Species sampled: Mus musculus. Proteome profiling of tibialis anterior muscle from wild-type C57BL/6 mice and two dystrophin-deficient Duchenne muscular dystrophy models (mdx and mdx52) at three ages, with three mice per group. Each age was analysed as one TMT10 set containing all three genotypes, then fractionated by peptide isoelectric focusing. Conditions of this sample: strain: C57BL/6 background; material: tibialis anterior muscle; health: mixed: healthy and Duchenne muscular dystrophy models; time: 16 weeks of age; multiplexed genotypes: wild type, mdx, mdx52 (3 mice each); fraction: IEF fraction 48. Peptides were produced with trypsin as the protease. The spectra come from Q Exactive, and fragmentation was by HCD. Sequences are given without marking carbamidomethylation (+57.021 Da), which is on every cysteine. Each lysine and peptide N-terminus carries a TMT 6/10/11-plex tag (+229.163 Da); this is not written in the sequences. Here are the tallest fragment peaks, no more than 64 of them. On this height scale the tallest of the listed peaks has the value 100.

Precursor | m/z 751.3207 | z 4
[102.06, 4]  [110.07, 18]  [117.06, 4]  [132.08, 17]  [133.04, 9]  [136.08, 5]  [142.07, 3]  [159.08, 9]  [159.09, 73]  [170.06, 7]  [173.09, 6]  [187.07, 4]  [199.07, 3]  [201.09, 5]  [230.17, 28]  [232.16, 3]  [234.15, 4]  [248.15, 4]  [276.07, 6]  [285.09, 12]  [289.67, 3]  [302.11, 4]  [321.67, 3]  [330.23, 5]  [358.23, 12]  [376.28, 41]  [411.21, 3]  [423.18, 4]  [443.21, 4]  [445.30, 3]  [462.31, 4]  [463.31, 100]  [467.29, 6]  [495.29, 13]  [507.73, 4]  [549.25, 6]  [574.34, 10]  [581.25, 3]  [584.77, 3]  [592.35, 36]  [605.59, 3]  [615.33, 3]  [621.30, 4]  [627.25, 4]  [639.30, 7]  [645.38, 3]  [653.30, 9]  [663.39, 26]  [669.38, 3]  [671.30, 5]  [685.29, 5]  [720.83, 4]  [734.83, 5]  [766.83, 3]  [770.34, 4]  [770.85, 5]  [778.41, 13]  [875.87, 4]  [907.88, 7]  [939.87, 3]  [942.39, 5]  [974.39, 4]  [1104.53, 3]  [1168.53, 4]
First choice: QHM[Oxidation]ENEM[Oxidation]AHYACDCWDAESK
Confidence: 99%
PTMs: oxidation on M3 and oxidation on M7; Elemental formula: C118[13C]8H186N32[15N]2O43S4; Monoisotopic mass: 3001.2505 Da; Precursor mass error: +1.1 ppm; Matched intensity: 76%; Cleavages seen: 14 of 19; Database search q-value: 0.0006; Protein's organism: Mus musculus; Residues whose order the peaks leave open: E4-N5, A8-H9, A11-D13, C14-W15
Peaks accounted for: 102.06 immonium E, 110.07 immonium H, 133.04 immonium C(cam), 136.08 immonium Y, 159.08 int(DA-CO), 159.09 immonium W, 173.09 int(AE-CO), 187.07 int(DA), 201.09 int(AE), 230.17 cleaved tag, 232.16 y2++, 248.15 b2++, 276.07 int(CD), 302.11 int(WD), 321.67 b3++, 330.23 a1, 358.23 b1, 376.28 y1, 443.21 b5++, 445.30 y2-H2O, 463.31 y2, 467.29 a2, 495.29 b2, 507.73 b6++, 574.34 y3-H2O, 581.25 b7++, 592.35 y3, 645.38 y4-H2O, 663.39 y4, 685.29 b9++, 766.83 b10++, 778.41 y5, 939.87 b13++, 1168.53 b8-CH4SO